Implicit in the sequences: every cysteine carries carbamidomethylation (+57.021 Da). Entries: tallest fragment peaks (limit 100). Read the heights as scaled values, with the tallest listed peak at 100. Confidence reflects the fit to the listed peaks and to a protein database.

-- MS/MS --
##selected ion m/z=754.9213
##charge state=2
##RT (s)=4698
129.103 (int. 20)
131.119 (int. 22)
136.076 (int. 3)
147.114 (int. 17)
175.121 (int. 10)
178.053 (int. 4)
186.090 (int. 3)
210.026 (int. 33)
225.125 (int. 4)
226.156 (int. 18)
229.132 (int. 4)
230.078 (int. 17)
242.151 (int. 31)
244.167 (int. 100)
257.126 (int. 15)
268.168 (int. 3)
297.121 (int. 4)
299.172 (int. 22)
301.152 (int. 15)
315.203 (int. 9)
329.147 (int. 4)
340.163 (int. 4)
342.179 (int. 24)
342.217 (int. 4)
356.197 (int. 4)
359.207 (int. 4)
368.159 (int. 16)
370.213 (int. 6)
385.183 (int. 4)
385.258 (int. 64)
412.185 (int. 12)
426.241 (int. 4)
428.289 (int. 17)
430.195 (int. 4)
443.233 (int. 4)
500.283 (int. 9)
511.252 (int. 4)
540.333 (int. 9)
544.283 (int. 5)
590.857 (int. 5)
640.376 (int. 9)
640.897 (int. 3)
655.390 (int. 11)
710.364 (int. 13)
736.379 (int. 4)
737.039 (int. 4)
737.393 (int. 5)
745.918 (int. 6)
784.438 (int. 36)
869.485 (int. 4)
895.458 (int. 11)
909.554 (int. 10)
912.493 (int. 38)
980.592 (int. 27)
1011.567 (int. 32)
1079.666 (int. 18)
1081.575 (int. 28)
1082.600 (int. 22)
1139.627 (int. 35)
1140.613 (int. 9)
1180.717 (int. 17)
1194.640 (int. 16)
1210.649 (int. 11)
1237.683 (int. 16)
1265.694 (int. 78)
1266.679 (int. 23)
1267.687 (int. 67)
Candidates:
1. GGDVTVALRPDLAPK (90%)
PTMs: none; Precursor mass error: -5.2 ppm; Matched intensity: 42%; Bonds covered: 10 of 14; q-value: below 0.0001; Stretches of unproven order: G1-D3, L8-R9, P10-D11
Annotation: 147.114 [y1], 244.167 [y2], 315.203 [y3], 428.289 [y4], 640.376 [y6], 909.554 [y8], 980.592 [y9], 1079.666 [y10], 540.333 [y10²⁺], 1180.717 [y11], 590.857 [y11²⁺], 230.078 [b3], 329.147 [b4], 430.195 [b5], 869.485 [b9], 1081.575 [b11], 1194.640 [b12], 1265.694 [b13], 129.103 [y1-H2O], 226.156 [y2-H2O], 412.185 [b5-H2O], 511.252 [b6-H2O], 426.241 [b9-H2O²⁺], 301.152 [a4], 745.918 [parent-H2O²⁺]
Probable second peptide in the scan: LQGAGAVQGNLDPLR (2+, m/z 754.91): 175.121 [y1], 242.151 [b2], 299.172 [b3], 370.213 [b4], 385.258 [y3], 500.283 [y4], 784.438 [y7], 912.493 [y8], 1011.567 [y9], 1082.600 [y10], 1139.627 [y11], 1267.687 [y13]

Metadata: The proteins were cleaved with trypsin. Acquisition instrument: Q Exactive.